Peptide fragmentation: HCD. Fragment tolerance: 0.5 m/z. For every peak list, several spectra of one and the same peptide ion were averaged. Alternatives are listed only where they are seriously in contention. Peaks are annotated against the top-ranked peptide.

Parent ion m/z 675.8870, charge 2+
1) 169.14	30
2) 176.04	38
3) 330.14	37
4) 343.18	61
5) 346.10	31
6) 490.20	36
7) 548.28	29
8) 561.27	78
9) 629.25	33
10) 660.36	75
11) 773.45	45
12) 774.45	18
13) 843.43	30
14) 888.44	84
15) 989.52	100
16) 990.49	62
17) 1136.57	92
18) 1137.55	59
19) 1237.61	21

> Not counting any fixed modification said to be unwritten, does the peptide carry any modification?
No.

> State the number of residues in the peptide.
12 amino acid residues.

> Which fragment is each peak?
y3	343.18
y4	490.20
y5	561.27
y6	660.36
y7	773.45
y8	888.44
y9	989.52
y10	1136.57
y11	1237.61
b8-H2O	843.43
y7 iso1	774.45
y9 iso1	990.49
y10 iso1	1137.55

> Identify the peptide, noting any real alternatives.
LTFTDLVAFVPK
Assignment confidence: 99%
Other contenders: none close